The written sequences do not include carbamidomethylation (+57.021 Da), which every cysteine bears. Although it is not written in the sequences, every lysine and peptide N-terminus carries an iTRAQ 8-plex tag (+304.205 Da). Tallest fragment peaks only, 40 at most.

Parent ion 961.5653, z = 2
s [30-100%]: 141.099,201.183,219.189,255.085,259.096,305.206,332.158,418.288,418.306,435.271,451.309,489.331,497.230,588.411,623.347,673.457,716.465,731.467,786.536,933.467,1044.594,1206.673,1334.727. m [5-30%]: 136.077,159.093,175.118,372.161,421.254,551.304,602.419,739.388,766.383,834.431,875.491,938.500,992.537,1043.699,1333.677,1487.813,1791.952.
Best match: LAVQTLLITDDLFR
Probability correct: 99%
Next best: n/a
PTMs: only the fixed ones; Elemental formula: C81[13C]7H148N21[15N]O25; Calculated mass: 1921.1191 Da; Error: -1.6 ppm; Intensity explained: 25%; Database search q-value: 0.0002; Measured neutral mass: 1921.116 Da; Order not fixed by the main ion series: L1-A2, T5-L6, T9-D11, L12-F13
Identified fragments: y1 at 175.118, y3 at 435.271, b2 at 489.331, b3 at 588.411, b4 at 716.465, y6 at 766.383, y8 at 992.537, y10 at 1206.673, y11 at 1334.727, y13-NH3 at 1487.813

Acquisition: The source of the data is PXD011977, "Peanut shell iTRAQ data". The biological source of the sample is Arachis hypogaea. The sample: run type: fraction series; material: shell; extract: high-pH reversed-phase peptide fraction; itraq channels: mixed treatment conditions. Digestion of the proteins employed trypsin. Instrument | TripleTOF 5600.